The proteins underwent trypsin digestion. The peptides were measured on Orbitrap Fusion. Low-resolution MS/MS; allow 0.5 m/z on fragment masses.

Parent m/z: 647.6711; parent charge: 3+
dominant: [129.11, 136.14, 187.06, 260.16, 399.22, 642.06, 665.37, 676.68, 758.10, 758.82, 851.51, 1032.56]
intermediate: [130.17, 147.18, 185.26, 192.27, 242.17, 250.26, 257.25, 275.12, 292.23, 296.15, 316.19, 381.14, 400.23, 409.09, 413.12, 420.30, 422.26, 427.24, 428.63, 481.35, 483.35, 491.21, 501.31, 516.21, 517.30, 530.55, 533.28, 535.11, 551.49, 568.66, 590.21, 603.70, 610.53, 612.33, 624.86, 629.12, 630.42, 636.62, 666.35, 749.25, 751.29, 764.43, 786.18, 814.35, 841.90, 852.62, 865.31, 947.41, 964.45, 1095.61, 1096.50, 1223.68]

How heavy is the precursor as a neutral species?
1939.991 Da, obtained as 3 × (m/z − 1.00728).

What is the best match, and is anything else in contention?
  [-17.0265]-QTTIYKKDESVNYQLK, 0.99

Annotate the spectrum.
[(129.11, "y1-H2O+"), (136.14, "Y immonium"), (147.18, "y1+"), (260.16, "y2+"), (296.15, "b3-H2O+"), (399.22, "a4+"), (427.24, "b4+"), (481.35, "b8++"), (551.49, "y4+"), (590.21, "b5+"), (612.33, "y10++"), (642.06, "precursor-H2O+++"), (665.37, "y5+"), (666.35, "y5+ 13C"), (676.68, "y11++"), (758.10, "y12++"), (764.43, "y6+"), (814.35, "y13++"), (841.90, "b14++"), (851.51, "y7+"), (852.62, "y7+ 13C"), (865.31, "y14++"), (1095.61, "y9+"), (1096.50, "y9+ 13C"), (1223.68, "y10+")]

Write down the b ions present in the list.
b4, b5, b8 and b14.

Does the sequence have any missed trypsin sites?
The count is 2, after K6 and K7.

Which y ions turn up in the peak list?
y1, y2, y4, y5, y6, y7, y9, y10, y11, y12, y13 and y14.